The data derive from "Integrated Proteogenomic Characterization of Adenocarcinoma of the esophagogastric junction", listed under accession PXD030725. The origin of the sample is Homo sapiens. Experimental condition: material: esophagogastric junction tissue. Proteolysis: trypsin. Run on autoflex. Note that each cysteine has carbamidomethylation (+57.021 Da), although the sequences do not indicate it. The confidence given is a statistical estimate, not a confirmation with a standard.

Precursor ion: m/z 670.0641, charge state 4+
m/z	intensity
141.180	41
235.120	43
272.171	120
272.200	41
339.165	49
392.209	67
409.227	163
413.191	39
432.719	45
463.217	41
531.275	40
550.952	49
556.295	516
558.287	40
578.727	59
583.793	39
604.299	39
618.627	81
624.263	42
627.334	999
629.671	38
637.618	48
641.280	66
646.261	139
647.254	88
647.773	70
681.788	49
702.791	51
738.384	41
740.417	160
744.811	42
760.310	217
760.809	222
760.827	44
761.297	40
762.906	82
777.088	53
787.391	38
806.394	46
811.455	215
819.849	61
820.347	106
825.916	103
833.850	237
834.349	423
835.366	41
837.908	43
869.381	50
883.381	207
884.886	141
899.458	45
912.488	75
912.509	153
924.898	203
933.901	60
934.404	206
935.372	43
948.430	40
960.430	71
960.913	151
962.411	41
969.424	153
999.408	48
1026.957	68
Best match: RECLCCFQHIDFVTAIAFHPR 99%
Mods: only the fixed ones | Formula: C118H177N35O31S3 | Calculated monoisotopic mass: 2676.2512 Da | Precursor error: -8.9 ppm | Intensity explained: 66% | Cleavages seen: 11 of 20 | Protein's organism: Homo sapiens
What each peak is: y2 (272.17), y3 (409.23), y4 (556.30), y5 (627.33), y6 (740.42), y7 (811.46), y8 (912.51), b9(2+) (646.26), b10(2+) (702.79), b11(2+) (760.31), b12(2+) (833.85), b13(2+) (883.38), b14(2+) (933.90), b15(2+) (969.42), y3-NH3 (392.21), b14-H2O(2+) (924.90), b15-H2O(2+) (960.43), b15-NH3(2+) (960.91), int. HP (235.12), int. FQH (413.19), int. DFVT (463.22), b11(2+)+i (760.81), b12(2+)+i (834.35)